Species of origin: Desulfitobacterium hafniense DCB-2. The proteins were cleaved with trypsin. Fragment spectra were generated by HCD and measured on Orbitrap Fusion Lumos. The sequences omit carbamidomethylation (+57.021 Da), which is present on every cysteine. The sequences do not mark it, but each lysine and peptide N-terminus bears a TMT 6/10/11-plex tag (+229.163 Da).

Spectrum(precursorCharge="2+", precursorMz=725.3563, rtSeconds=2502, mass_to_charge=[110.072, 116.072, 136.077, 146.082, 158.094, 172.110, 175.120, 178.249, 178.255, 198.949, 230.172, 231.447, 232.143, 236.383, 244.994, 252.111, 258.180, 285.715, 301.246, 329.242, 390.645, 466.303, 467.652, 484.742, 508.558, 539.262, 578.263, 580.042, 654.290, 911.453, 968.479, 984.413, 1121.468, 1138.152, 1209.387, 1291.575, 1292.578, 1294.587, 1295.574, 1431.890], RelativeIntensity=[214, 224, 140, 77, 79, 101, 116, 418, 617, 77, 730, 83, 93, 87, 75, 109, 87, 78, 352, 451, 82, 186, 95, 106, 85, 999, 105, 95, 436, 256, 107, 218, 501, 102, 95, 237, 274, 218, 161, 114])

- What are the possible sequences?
  VHNTDDGYSGR
Conf.: 0.99

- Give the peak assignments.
  539.262: y5, 230.172: cleaved tag, 1121.468: y10, 329.242: b1, 654.290: y6, 301.246: a1, 911.453: b6, 984.413: y9, 110.072: imm H, 466.303: b2, 136.077: imm Y, 175.120: y1, 252.111: int HN, 968.479: b7, 484.742: b7^2, 232.143: y2, 158.094: y1-NH3

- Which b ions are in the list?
  b1, b2, b6 and b7.